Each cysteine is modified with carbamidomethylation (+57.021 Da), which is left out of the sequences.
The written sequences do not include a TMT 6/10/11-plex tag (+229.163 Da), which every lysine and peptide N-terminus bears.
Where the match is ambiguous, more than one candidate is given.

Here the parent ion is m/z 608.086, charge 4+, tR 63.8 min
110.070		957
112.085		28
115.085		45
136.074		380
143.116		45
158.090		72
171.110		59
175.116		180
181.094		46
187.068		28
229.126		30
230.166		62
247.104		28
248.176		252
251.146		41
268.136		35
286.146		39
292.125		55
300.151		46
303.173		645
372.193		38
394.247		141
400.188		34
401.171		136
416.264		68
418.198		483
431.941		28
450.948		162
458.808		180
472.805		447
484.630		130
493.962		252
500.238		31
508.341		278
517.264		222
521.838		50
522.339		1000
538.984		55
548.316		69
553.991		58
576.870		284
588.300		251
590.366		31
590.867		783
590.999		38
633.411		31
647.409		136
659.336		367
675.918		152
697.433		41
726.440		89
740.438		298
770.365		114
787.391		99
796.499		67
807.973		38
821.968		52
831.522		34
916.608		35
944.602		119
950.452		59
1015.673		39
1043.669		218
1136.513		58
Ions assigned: 831.522: y(5); 416.264: y(5)++; 944.602: y(6); 472.805: y(6)++; 1043.669: y(7); 522.339: y(7)++; 110.070: imm(H)
First choice: FISSEHVPMEVIENVIK (speculative, 35%)
Neutral mass: 2428.315 Da

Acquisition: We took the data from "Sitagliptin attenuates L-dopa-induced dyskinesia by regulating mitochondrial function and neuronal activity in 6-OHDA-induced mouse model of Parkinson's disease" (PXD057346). organism=Mus musculus. The sample: run type: fraction series; material: striatum; mixed conditions: vehicle + L-dopa and sitagliptin + L-dopa; fraction: fraction 03. Cleavage enzyme: trypsin. Mass spectrometer Orbitrap Exploris 240, fragmentation HCD.